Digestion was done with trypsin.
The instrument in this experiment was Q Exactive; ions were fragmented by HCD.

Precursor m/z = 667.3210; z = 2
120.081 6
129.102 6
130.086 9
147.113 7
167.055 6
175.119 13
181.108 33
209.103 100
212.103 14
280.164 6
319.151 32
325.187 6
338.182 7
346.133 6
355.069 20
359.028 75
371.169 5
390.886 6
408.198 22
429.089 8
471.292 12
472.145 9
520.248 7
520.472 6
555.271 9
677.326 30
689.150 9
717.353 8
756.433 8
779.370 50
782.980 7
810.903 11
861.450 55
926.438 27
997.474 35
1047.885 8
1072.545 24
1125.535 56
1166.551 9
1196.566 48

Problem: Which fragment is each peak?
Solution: 120.081 is immonium F, 175.119 is y1, 181.108 is a2, 209.103 is b2, 319.151 is b3-H2O, 408.198 is b4, 555.271 is b5, 779.370 is y7, 926.438 is y8, 997.474 is y9, 1125.535 is y10, 1196.566 is y11

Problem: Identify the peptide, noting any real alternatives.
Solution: HAQAFPSFGSER
Certainty: confident